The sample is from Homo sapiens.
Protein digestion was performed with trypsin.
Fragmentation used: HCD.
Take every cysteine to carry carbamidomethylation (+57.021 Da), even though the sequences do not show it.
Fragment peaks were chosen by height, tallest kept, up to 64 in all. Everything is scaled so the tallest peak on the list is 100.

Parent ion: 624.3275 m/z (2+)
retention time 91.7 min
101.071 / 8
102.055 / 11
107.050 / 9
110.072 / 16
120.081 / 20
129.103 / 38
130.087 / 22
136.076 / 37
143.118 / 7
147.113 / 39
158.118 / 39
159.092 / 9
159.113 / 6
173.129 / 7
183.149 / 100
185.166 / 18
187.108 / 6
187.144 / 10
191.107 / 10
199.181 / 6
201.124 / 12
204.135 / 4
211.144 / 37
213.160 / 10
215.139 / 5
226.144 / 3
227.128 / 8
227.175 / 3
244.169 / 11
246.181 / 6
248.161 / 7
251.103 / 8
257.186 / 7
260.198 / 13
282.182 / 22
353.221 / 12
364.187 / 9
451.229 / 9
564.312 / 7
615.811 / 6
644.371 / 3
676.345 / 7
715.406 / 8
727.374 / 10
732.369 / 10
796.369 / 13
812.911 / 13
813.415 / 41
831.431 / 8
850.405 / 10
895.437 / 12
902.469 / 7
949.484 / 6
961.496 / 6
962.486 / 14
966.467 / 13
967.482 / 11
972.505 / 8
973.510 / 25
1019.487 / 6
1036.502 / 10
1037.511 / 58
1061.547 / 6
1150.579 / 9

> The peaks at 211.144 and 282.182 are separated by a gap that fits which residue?
The residue matching the gap of 71.038 is alanine (A), residue mass 71.037.

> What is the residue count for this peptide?
11 residues.

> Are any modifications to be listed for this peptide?
Yes: oxidation on M6.

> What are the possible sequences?
PIAAVM[Oxidation]NTWTK [99%]

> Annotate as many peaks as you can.
147.113 -> y1+, 248.161 -> y2+, 796.369 -> y6+, 895.437 -> y7+, 966.467 -> y8+, 1037.511 -> y9+, 211.144 -> b2+, 282.182 -> b3+, 353.221 -> b4+, 129.103 -> y1-H2O+, 130.087 -> y1-NH3+, 732.369 -> y6-CH4SO+, 973.510 -> y9-CH4SO+, 183.149 -> a2+, 615.811 -> parent-NH3++, 159.092 -> immonium W

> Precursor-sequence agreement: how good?
Compared with the calculated m/z (624.3263), the error amounts to +2.0 ppm.